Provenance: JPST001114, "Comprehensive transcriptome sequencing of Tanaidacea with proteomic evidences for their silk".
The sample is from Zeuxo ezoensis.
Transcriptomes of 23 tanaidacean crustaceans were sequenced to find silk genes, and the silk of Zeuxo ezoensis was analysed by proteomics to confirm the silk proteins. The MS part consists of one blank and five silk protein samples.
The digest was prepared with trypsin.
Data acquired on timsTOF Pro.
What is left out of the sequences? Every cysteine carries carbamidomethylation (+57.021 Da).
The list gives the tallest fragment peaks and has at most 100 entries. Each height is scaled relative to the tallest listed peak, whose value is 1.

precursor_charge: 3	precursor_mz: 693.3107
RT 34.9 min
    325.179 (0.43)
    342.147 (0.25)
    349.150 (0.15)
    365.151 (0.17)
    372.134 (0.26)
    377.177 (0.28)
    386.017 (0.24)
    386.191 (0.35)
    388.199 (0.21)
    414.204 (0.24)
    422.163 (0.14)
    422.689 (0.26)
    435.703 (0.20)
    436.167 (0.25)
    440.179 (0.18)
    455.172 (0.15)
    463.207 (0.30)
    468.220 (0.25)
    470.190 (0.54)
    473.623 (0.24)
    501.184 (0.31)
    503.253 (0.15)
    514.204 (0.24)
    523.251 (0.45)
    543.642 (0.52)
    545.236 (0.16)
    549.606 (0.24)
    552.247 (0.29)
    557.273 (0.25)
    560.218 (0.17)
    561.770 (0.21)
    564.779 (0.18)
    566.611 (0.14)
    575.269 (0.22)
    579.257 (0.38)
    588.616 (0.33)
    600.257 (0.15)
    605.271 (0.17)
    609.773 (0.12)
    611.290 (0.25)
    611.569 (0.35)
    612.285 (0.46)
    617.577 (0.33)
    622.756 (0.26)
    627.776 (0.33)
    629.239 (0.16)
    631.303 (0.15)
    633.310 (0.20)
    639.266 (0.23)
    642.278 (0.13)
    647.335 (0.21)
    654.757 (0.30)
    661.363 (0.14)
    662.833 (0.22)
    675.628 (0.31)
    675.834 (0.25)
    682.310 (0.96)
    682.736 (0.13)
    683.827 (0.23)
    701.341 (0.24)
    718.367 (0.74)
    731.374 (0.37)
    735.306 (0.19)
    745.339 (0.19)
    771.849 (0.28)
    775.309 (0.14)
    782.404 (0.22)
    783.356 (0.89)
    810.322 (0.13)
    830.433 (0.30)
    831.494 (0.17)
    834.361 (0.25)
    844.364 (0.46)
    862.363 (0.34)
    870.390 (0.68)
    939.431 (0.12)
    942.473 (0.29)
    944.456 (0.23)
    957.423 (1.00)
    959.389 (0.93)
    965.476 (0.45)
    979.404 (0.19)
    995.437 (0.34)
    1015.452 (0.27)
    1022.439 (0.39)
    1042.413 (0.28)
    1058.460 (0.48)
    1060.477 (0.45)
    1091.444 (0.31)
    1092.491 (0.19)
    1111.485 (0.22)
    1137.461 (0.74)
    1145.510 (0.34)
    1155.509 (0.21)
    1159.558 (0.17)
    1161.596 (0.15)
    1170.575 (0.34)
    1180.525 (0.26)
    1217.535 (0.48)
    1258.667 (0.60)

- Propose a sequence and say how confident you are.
  QSTSNICAASTSSTASFDSR
Estimated confidence: 99%

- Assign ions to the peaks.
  [(377.177, "y3"), (435.703, "y8^2"), (501.184, "b5-17"), (600.257, "y12-17^2"), (611.290, "y5"), (631.303, "b6"), (682.310, "y6"), (771.849, "y15-18^2"), (783.356, "y7"), (844.364, "b8-18"), (862.363, "b8"), (870.390, "y8"), (939.431, "y9-18"), (957.423, "y9"), (1058.460, "y10"), (1145.510, "y11")]